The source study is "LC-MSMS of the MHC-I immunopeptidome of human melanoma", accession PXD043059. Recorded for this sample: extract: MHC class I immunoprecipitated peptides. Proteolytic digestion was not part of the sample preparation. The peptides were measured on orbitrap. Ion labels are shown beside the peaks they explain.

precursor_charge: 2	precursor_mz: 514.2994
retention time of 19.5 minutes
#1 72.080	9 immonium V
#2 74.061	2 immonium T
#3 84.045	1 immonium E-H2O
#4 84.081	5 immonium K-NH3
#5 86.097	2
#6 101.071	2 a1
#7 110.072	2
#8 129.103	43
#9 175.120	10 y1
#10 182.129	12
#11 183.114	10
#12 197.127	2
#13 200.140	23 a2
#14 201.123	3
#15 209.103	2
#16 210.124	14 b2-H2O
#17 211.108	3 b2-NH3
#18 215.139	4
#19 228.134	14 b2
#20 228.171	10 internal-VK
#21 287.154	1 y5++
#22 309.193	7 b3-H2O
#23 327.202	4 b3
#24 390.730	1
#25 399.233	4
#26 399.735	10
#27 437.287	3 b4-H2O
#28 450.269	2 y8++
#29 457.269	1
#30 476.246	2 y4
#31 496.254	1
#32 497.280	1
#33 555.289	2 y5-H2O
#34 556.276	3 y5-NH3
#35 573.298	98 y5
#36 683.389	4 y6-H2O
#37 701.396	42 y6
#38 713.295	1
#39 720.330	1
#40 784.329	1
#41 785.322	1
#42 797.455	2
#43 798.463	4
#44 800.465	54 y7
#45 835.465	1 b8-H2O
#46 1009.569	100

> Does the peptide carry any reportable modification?
The answer is no.

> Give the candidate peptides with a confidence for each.
QVVKPTAER, 0.99